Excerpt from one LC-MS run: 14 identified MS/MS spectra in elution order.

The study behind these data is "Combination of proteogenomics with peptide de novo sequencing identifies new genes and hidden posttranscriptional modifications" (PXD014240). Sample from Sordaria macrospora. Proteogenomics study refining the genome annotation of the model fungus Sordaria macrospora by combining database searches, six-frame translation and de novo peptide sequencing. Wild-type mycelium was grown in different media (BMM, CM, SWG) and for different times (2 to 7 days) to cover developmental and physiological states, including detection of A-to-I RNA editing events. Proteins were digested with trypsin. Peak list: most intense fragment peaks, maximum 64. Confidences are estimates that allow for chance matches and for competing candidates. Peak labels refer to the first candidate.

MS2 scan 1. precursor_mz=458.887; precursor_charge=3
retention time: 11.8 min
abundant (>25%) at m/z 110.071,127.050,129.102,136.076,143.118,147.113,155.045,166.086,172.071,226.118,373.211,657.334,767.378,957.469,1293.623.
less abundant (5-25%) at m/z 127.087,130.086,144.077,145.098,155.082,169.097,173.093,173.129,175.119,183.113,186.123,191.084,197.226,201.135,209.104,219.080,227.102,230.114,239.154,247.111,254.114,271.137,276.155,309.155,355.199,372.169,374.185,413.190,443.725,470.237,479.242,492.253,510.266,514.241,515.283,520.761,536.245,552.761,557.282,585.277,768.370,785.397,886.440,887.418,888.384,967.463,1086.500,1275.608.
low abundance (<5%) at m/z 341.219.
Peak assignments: 147.11: y1 | 276.16: y2 | 373.21: y3 | 510.27: y4 | 657.33: y5 | 785.40: y6 | 886.44: y7 | 443.73: y7 2+ | 957.47: y8 | 479.24: y8 2+ | 552.76: y9 2+ | 172.07: b2 | 271.14: b3 | 129.10: y1-H2O | 130.09: y1-NH3 | 355.20: y3-H2O | 492.25: y4-H2O | 767.38: y6-H2O | 768.37: y6-NH3 | 470.24: y8-H2O 2+ | 1086.50: y9-H2O | 520.76: y9-CH4SO 2+ | 155.05: b2-NH3 | 254.11: b3-NH3 | 144.08: a2 | 145.10: internal AT-CO | 155.08: internal AT-H2O | 173.09: internal AT | 191.08: internal M[Oxidation]A-CO | 219.08: internal M[Oxidation]A | 227.10: internal PE | 230.11: internal TQ | 247.11: internal VM[Oxidation] | 413.19: internal QFH | 514.24: internal TQFH | 110.07: H immonium
Likeliest peptide: GNVM[Oxidation]ATQFHPEK
Reliability: near certain, 99%
Share of listed intensity explained: 64%
From protein: Imidazole glycerol phosphate synthase hisHF (SMACR_06935, A0A8S8ZRT9)

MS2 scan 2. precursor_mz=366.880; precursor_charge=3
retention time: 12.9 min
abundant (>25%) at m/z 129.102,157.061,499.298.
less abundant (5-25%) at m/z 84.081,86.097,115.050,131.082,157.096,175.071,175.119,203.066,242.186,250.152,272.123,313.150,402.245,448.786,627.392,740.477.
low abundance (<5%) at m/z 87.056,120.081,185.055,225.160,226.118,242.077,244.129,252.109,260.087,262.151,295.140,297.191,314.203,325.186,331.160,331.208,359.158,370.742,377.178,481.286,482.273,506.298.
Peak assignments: 175.12: y1 | 331.21: y3 | 402.25: y4 | 499.30: y5 | 250.15: y5 2+ | 627.39: y6 | 314.20: y6 2+ | 740.48: y7 | 370.74: y7 2+ | 448.79: y9 2+ | 506.30: y10 2+ | 203.07: b2 | 260.09: b3 | 359.16: b4 | 482.27: y5-NH3 | 185.06: b2-H2O | 242.08: b3-H2O | 175.07: a2 | 331.16: a4 | 129.10: internal GV-CO | 157.10: internal GV | 226.12: internal PAG | 242.19: internal LK | 272.12: internal DGV | 297.19: internal KPA | 325.19: internal PAGV | 84.08: K-NH3 immonium | 86.10: L/I immonium
Likeliest peptide: SDGVLKPAGVR
Reliability: near certain, 99%
Share of listed intensity explained: 83%
From protein: Acetoacetyl-CoA synthetase (SMACR_01882, A0A8S8ZT66)

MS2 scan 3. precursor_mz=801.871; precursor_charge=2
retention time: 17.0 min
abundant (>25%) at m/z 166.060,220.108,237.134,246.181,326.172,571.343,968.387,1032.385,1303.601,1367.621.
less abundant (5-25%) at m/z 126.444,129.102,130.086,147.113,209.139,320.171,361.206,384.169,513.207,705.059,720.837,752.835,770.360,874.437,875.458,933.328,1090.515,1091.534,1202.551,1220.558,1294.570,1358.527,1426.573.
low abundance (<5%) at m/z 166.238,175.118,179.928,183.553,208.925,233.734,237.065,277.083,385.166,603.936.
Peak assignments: 147.11: y1 | 246.18: y2 | 361.21: y3 | 571.34: y5 | 874.44: y8 | 1090.52: y10 | 237.13: b2 | 384.17: b3 | 513.21: b4 | 1032.39: b9 | 129.10: y1-H2O | 130.09: y1-NH3 | 1202.55: y11-NH3 | 320.17: b3-CH4SO | 968.39: b9-CH4SO | 209.14: a2 | 277.08: internal M[Oxidation]E | 326.17: internal DPI
Likeliest peptide: VHM[Oxidation]ESETSDPIDVK
Reliability: near certain, 99%
Share of listed intensity explained: 63%
From protein: Chromosome disjunction protein 3 (SMACR_02796, A0A8S9A0Y7)

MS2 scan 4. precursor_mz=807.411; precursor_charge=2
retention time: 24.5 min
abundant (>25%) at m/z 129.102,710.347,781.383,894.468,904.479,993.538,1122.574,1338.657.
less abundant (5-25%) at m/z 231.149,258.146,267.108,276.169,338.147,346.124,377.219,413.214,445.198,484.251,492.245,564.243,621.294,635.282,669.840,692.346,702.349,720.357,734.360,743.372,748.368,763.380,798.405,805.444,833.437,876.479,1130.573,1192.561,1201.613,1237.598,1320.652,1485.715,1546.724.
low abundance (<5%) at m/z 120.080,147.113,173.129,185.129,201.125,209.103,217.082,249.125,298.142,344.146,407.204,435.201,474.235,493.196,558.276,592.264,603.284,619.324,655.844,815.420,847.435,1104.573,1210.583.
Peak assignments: 147.11: y1 | 413.21: y3 | 484.25: y4 | 710.35: y6 | 781.38: y7 | 894.47: y8 | 993.54: y9 | 1122.57: y10 | 1237.60: y11 | 1485.72: y13 | 743.37: y13 2+ | 276.17: b2 | 377.22: b3 | 492.25: b4 | 621.29: b5 | 720.36: b6 | 833.44: b7 | 904.48: b8 | 1130.57: b10 | 1201.61: b11 | 1338.66: b12 | 669.84: b12 2+ | 734.36: b13 2+ | 129.10: y1-H2O | 258.15: y2-H2O | 692.35: y6-H2O | 763.38: y7-H2O | 1104.57: y10-H2O | 474.24: b4-H2O | 603.28: b5-H2O | 702.35: b6-H2O | 815.42: b7-H2O | 1320.65: b12-H2O | 805.44: a7 | 876.48: a8 | 798.41: parent-H2O 2+ | 185.13: internal LA | 209.10: internal AH | 217.08: internal TD | 249.13: internal FT | 267.11: internal HE | 298.14: internal APE | 338.15: internal EAH | 344.15: internal DEV | 346.12: internal TDE | 435.20: internal PEAH | 493.20: internal FTDE | 564.24: internal PEAHE | 120.08: F immonium
Likeliest peptide: KFTDEVLAPEAHEK
Reliability: near certain, 99%
Share of listed intensity explained: 92%
From protein: Cytochrome b5 heme-binding domain-containing protein (SMACR_05553, A0A8S9A050)

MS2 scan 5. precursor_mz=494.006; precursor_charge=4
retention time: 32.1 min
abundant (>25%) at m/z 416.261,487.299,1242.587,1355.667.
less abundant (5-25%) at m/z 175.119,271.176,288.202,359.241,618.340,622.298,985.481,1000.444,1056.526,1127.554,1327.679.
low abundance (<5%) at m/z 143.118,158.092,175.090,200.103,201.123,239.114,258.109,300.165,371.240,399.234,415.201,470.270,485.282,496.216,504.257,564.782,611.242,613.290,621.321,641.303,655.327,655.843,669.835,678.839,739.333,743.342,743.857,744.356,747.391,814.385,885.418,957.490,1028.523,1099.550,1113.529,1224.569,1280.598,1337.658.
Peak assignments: 175.12: y1 | 288.20: y2 | 359.24: y3 | 416.26: y4 | 487.30: y5 | 618.34: y6 | 300.17: b4 | 504.26: b6 | 985.48: b10 | 1056.53: b11 | 1127.55: b12 | 1242.59: b13 | 1355.67: b14 | 743.86: b15 2+ | 158.09: y1-NH3 | 271.18: y2-NH3 | 399.23: y4-NH3 | 470.27: y5-NH3 | 1224.57: b13-H2O | 613.29: b13-NH3 2+ | 1337.66: b14-H2O | 957.49: a10 | 1028.52: a11 | 1327.68: a14 | 200.10: internal AGA | 239.11: internal TH | 258.11: internal AAD
Likeliest peptide: GGKGGFKDTHAADLMAGALR
Reliability: near certain, 99%
Share of listed intensity explained: 85%
From protein: acetyl-CoA C-acyltransferase (SMACR_03432, A0A8S8ZM99)

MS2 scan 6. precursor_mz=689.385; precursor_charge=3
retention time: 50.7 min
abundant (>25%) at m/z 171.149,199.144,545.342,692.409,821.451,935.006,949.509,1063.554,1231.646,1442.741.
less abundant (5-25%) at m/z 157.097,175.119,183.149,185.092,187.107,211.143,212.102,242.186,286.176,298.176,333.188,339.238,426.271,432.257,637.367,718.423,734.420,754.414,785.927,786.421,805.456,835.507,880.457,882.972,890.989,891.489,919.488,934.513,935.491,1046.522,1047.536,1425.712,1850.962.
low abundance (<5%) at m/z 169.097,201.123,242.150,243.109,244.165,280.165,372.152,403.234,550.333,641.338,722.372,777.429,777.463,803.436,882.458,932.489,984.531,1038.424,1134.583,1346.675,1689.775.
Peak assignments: 175.12: y1 | 333.19: y3 | 432.26: y4 | 545.34: y5 | 692.41: y6 | 821.45: y7 | 949.51: y8 | 1063.55: y9 | 1134.58: y10 | 1231.65: y11 | 1442.74: y13 | 785.93: y14 2+ | 890.99: y16 2+ | 934.51: y17 2+ | 199.14: b2 | 286.18: b3 | 835.51: b8 | 803.44: y7-H2O | 932.49: y8-NH3 | 1046.52: y9-NH3 | 1425.71: y13-NH3 | 1850.96: y17-NH3 | 171.15: a2 | 157.10: internal SP-CO | 169.10: internal PA | 183.15: internal PL-CO | 185.09: internal SP | 187.11: internal VS | 211.14: internal PL | 212.10: internal PN | 242.19: internal LK | 243.11: internal NQ | 280.17: internal SPL-H2O | 298.18: internal SPL | 339.24: internal PLK | 372.15: internal NQE | 426.27: internal SPLK | 550.33: internal PLKPN
Likeliest peptide: VVSPLKPNPANQEFLVSAR
Reliability: near certain, 99%
Share of listed intensity explained: 77%
From protein: Uncharacterized protein (SMACR_08662, A0A8S8ZLD6)

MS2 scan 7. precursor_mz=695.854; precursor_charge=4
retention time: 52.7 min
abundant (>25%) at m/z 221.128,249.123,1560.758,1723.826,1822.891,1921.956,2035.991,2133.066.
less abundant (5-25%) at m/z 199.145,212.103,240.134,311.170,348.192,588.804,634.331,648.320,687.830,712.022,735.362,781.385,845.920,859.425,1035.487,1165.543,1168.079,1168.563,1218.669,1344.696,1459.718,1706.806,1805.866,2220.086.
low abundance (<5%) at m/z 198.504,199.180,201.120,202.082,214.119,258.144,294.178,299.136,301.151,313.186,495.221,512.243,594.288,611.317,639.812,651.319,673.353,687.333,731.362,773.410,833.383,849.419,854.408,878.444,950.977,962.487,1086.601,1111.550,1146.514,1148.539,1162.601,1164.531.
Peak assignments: 1086.60: y8 | 1344.70: y10 | 1459.72: y11 | 1560.76: y12 | 1723.83: y13 | 1822.89: y14 | 1921.96: y15 | 2035.99: y16 | 2133.07: y17 | 2220.09: y18 | 249.12: b2 | 348.19: b3 | 859.43: b8 | 781.39: b20 3+ | 1706.81: y13-NH3 | 1805.87: y14-NH3 | 221.13: a2 | 199.15: internal VV | 202.08: internal NS | 212.10: internal PN | 214.12: internal VN | 299.14: internal NSP | 301.15: internal VNS | 311.17: internal PNV | 313.19: internal VVN
Likeliest peptide: TFVVNSPNVVYTDEEIRSKYTYR
Reliability: near certain, 99%
Share of listed intensity explained: 77%
From protein: inositol-3-phosphate synthase (SMACR_06543, A0A8S8ZXD5)

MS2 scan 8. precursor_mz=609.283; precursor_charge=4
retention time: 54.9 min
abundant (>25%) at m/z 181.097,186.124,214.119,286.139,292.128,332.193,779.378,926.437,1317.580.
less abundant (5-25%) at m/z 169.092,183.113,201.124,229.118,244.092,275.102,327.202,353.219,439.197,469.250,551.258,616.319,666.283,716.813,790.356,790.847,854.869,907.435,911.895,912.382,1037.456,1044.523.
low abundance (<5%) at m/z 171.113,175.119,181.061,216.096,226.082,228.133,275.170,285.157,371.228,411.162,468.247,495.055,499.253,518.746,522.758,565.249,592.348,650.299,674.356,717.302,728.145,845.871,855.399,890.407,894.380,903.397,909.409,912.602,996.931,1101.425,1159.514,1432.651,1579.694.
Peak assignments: 275.17: y3 | 332.19: y4 | 469.25: y5 | 616.32: y6 | 779.38: y7 | 907.44: y8 | 522.76: y9 2+ | 1159.51: y10 | 1317.58: y12 | 1432.65: y13 | 716.81: y13 2+ | 1579.69: y14 | 790.36: y14 2+ | 854.87: y15 2+ | 911.90: y16 2+ | 996.93: y18 2+ | 214.12: b2 | 327.20: b3 | 499.25: b5 | 201.12: y2-NH3 | 890.41: y8-NH3 | 650.30: y12-H2O 2+ | 845.87: y15-H2O 2+ | 903.40: y16-NH3 2+ | 186.12: a2 | 171.11: internal GL | 216.10: internal NE-CO | 226.08: internal NE-H2O | 228.13: internal LN | 229.12: internal LD | 244.09: internal NE | 285.16: internal GLN | 286.14: internal LDG | 292.13: internal QY | 411.16: internal GTDH | 439.20: internal QYF
Likeliest peptide: NVLDGLNEFDGTDHQYFHGGAK
Reliability: near certain, 99%
Share of listed intensity explained: 63%
From protein: 1,4-alpha-glucan-branching enzyme (SMACR_04163, A0A8S8ZS78)

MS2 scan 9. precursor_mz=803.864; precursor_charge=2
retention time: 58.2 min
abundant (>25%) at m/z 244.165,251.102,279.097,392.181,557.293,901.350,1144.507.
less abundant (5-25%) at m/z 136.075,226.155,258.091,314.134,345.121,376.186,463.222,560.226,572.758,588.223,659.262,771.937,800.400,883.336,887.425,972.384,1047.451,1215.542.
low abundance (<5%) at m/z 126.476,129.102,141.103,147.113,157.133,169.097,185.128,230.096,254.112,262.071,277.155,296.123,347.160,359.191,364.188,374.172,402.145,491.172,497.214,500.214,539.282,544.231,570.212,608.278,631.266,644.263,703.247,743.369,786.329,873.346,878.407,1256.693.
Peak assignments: 147.11: y1 | 244.17: y2 | 359.19: y3 | 557.29: y5 | 743.37: y6 | 800.40: y7 | 887.43: y8 | 1047.45: y9 | 1144.51: y10 | 572.76: y10 2+ | 1215.54: y11 | 608.28: y11 2+ | 279.10: b2 | 392.18: b3 | 463.22: b4 | 129.10: y1-H2O | 226.16: y2-H2O | 539.28: y5-H2O | 374.17: b3-H2O | 251.10: a2 | 364.19: a3 | 141.10: internal AP-CO | 157.13: internal LA-CO | 169.10: internal AP | 185.13: internal LA | 230.10: internal PC[Carbamidomethyl]-CO | 258.09: internal PC[Carbamidomethyl] | 277.16: internal YL | 296.12: internal PTD-H2O | 314.13: internal PTD | 345.12: internal PC[Carbamidomethyl]S | 402.15: internal PC[Carbamidomethyl]SG | 491.17: internal C[Carbamidomethyl]SGW | 500.21: internal WPTD | 588.22: internal PC[Carbamidomethyl]SGW | 136.08: Y immonium
Likeliest peptide: DYLAPC[Carbamidomethyl]SGWPTDPK
Reliability: near certain, 99%
Share of listed intensity explained: 77%
From protein: Methyltransferase (SMACR_07622, A0A8S8ZDI5)

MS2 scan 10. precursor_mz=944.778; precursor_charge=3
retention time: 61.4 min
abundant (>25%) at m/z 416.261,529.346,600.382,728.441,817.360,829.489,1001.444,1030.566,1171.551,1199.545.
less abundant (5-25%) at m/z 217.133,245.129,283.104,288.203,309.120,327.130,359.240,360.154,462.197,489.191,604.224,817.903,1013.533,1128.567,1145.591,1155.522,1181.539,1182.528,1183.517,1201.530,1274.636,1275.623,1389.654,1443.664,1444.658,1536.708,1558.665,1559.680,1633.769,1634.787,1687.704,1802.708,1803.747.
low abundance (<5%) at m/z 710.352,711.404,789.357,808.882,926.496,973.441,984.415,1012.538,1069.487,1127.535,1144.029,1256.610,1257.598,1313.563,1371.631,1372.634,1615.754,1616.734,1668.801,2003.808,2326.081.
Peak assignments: 288.20: y2 | 359.24: y3 | 416.26: y4 | 529.35: y5 | 600.38: y6 | 728.44: y7 | 829.49: y8 | 1030.57: y10 | 1145.59: y11 | 1274.64: y12 | 1389.65: y13 | 1633.77: y15 | 327.13: b3 | 817.36: b7 | 1001.44: b9 | 1199.55: b11 | 1443.66: b13 | 926.50: y9-NH3 | 1013.53: y10-NH3 | 1128.57: y11-NH3 | 1256.61: y12-H2O | 1257.60: y12-NH3 | 1372.63: y13-NH3 | 808.88: y15-NH3 2+ | 309.12: b3-H2O | 984.42: b9-NH3 | 1181.54: b11-H2O | 1182.53: b11-NH3 | 1171.55: a11 | 217.13: internal PF-CO | 245.13: internal PF | 360.15: internal PFD | 604.22: internal PFDED | 1444.66: b13 isotope | 1634.79: y15 isotope
Likeliest peptide: [Gln->pyro-Glu]-QTNYGNRPSPTPFDEDSNTQALGAIR
Reliability: near certain, 99%
Share of listed intensity explained: 80%
From protein: Cystathionine gamma-synthase (SMACR_09398, A0A8S8ZEG7)

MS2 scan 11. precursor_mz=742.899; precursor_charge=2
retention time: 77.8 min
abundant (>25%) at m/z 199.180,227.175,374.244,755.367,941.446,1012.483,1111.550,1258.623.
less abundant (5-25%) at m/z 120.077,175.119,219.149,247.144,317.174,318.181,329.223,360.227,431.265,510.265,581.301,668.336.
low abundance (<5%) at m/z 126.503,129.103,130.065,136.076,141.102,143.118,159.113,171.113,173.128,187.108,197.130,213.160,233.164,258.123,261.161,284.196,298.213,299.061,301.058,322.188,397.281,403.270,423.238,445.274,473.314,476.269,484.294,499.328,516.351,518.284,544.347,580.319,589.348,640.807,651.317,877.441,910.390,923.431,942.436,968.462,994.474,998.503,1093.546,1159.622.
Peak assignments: 175.12: y1 | 322.19: y2 | 423.24: y3 | 510.27: y4 | 581.30: y5 | 668.34: y6 | 755.37: y7 | 941.45: y8 | 1012.48: y9 | 1111.55: y10 | 1258.62: y11 | 227.18: b2 | 374.24: b3 | 473.31: b4 | 544.35: b5 | 923.43: y8-H2O | 994.47: y9-H2O | 1093.55: y10-H2O | 199.18: a2 | 516.35: a5 | 143.12: internal VA-CO | 171.11: internal VA | 219.15: internal FV-CO | 233.16: internal IF-CO | 247.14: internal FV | 258.12: internal AW | 261.16: internal IF | 318.18: internal FVA | 360.23: internal IFV | 431.27: internal IFVA
Likeliest peptide: LIFVAWSSASTFR
Reliability: near certain, 99%
Share of listed intensity explained: 87%
From protein: Catalase-peroxidase (katG, A0A8S8ZXI8)

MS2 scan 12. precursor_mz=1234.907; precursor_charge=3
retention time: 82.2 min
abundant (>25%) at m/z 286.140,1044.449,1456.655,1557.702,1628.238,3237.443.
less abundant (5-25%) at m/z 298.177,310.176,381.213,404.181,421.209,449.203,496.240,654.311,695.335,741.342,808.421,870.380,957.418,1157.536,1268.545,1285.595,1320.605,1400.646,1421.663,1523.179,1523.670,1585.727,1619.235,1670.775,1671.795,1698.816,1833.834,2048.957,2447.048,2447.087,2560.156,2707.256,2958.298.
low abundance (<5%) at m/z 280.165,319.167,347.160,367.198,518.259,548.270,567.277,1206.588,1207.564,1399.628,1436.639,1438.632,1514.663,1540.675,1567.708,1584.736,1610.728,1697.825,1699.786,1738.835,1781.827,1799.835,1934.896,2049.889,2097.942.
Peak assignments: 310.18: y2 | 381.21: y3 | 496.24: y4 | 567.28: y5 | 654.31: y6 | 741.34: y7 | 870.38: y8 | 957.42: y9 | 1044.45: y10 | 1157.54: y11 | 1285.60: y12 | 1399.63: y13 | 1456.66: y14 | 1557.70: y15 | 1670.78: y16 | 1833.83: y17 | 1934.90: y18 | 2048.96: y19 | 2447.09: y23 | 2560.16: y24 | 2707.26: y25 | 286.14: b3 | 449.20: b4 | 1438.63: y14-H2O | 1540.68: y15-NH3 | 3237.44: y30-NH3 | 1619.24: y30-NH3 2+ | 421.21: a4 | 280.17: internal PLS-H2O | 298.18: internal PLS | 548.27: internal PLSSY | 695.34: internal PLSSYF
Likeliest peptide: DLGYPLSSYFISSSHNTYLTGNQLSSESSADAYK
Reliability: near certain, 99%
Share of listed intensity explained: 71%
From protein: Phosphoinositide phospholipase C (SMACR_07075, A0A8S8ZLH2)

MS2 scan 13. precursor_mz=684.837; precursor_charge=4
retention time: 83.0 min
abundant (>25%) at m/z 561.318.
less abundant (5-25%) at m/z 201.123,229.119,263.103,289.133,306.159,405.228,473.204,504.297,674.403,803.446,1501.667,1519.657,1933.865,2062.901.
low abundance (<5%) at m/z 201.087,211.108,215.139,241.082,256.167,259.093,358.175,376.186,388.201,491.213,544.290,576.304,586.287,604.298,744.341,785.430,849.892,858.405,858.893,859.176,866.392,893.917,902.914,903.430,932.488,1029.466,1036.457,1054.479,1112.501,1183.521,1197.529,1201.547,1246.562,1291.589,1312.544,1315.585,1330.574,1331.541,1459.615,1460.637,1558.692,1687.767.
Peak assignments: 306.16: y2 | 405.23: y3 | 504.30: y4 | 561.32: y5 | 674.40: y6 | 803.45: y7 | 932.49: y8 | 229.12: b2 | 376.19: b3 | 491.21: b4 | 604.30: b5 | 866.39: b7 | 1246.56: b10 | 1519.66: b13 | 902.91: b16 2+ | 1933.87: b17 | 2062.90: b18 | 289.13: y2-NH3 | 388.20: y3-NH3 | 544.29: y5-NH3 | 785.43: y7-H2O | 211.11: b2-H2O | 358.18: b3-H2O | 473.20: b4-H2O | 586.29: b5-H2O | 1501.67: b13-H2O | 858.41: b15-H2O 2+ | 858.89: b15-NH3 2+ | 893.92: b16-H2O 2+ | 201.12: a2 | 576.30: a5 | 201.09: internal AE | 215.14: internal IT | 241.08: internal EE-H2O | 256.17: internal GVV | 259.09: internal EE | 263.10: internal FD
Likeliest peptide: EVFDLFDKDHTGDITAEELGVVMR
Reliability: near certain, 99%
Share of listed intensity explained: 90%
From protein: Calmodulin (SMACR_07478, A0A8S8ZKJ6)

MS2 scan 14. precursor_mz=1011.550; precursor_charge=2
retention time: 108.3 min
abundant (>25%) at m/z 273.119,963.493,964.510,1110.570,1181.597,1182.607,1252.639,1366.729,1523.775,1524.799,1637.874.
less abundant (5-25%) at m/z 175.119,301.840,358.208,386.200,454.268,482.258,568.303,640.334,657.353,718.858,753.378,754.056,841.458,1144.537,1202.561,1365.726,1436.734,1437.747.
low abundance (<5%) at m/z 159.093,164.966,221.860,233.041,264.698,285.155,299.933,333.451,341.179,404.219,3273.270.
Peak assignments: 175.12: y1 | 404.22: y3 | 753.38: y5 | 963.49: y7 | 1110.57: y8 | 1181.60: y9 | 1252.64: y10 | 1365.73: y11 | 1436.73: y12 | 1523.78: y13 | 273.12: b3 | 386.20: b4 | 657.35: b7 | 841.46: b9 | 482.26: b5-NH3 | 568.30: b6-H2O | 640.33: b7-NH3 | 358.21: a4 | 285.16: internal GNI | 159.09: W immonium | 1437.75: y12 isotope
Likeliest peptide: TGNIISALAAFPLWYQTR
Reliability: very likely, 90%
Share of listed intensity explained: 59%
From protein: Short-chain dehydrogenase/reductase 3 (SMACR_00403, A0A8S8ZT42)